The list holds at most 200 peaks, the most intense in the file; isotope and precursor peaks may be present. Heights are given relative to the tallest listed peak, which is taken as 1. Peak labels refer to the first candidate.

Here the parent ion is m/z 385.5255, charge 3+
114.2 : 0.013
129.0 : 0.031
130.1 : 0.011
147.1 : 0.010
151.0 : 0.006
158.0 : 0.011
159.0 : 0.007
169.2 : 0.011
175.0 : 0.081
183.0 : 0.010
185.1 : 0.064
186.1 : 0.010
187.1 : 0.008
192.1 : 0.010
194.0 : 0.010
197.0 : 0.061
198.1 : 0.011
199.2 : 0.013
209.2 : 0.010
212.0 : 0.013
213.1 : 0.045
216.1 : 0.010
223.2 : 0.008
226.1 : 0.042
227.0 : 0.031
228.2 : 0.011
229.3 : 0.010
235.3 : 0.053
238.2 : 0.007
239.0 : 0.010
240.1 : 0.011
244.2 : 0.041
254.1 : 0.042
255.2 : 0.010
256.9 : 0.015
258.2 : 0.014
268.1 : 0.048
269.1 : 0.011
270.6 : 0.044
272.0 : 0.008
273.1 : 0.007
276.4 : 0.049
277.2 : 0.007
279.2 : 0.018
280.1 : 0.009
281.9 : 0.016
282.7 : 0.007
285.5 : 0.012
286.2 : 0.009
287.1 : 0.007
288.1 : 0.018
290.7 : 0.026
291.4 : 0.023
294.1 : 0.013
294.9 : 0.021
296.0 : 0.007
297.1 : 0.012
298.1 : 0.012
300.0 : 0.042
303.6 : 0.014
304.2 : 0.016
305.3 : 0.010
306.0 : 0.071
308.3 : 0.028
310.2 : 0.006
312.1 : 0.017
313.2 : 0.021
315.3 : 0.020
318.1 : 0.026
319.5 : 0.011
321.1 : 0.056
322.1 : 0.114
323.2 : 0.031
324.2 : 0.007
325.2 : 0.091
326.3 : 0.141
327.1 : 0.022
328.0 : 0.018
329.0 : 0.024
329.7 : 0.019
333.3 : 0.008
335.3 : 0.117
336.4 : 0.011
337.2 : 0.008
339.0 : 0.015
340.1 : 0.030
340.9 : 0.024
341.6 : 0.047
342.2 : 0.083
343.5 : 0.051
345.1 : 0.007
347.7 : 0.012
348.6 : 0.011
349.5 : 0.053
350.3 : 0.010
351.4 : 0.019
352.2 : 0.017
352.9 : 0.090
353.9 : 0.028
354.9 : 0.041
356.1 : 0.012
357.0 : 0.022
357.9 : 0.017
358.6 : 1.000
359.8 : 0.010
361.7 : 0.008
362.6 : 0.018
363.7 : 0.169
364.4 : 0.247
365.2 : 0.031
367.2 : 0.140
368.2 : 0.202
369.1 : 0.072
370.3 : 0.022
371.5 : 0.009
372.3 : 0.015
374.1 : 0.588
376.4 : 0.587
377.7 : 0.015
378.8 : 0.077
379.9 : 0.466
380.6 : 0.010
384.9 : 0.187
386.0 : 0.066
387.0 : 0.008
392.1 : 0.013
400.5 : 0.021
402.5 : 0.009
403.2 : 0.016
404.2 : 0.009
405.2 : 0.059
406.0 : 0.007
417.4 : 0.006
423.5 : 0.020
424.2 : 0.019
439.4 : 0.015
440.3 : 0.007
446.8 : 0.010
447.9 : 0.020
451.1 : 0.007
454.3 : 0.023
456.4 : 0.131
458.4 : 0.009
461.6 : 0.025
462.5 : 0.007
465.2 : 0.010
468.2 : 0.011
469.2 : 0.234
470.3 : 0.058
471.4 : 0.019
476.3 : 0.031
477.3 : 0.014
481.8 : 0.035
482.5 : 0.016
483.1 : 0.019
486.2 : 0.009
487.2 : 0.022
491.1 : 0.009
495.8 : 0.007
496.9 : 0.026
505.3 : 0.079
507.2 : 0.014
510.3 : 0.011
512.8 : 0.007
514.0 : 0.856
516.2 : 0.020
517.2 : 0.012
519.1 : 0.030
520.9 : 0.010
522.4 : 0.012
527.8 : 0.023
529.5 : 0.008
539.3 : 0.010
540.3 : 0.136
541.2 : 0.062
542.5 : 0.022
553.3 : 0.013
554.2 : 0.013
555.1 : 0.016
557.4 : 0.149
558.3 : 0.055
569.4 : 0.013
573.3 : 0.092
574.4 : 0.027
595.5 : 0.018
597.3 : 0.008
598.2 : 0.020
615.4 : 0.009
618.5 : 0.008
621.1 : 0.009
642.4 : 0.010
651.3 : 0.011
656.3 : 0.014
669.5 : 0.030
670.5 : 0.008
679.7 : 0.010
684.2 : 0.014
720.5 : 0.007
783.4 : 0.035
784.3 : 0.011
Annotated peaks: y1 +R at 175.0, y2 +F at 322.1, y3 +M(ox) at 469.2, y4 +A at 540.3, y5 2+ +E at 335.3, y6 +N at 783.4, y7 2+ +K at 456.4, y8 2+ +D at 514.0, y5-H2O 2+ at 326.3, prec-H2O 3+ at 379.9, y3 M+1 at 470.3, y4 M+1 at 541.2, y6 M+1 at 784.3
Top candidate: KDKNEAM(ox)FR
How sure: 99%
Could also be: none in contention
Mods: oxidation on M7
Calculated monoisotopic mass: 1153.5550 Da
Error: -0.3 ppm
Share of listed intensity explained: 26%
Bonds covered: 8 of 8
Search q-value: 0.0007
Precursor neutral mass: 1153.555 Da

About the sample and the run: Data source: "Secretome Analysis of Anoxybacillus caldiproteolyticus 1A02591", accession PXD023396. Species sampled: Thermaerobacillus caldiproteolyticus. Cleaved with trypsin. Spectra were recorded on LTQ Orbitrap Elite using CID fragmentation. MS2 resolution: low (0.5 m/z tolerance).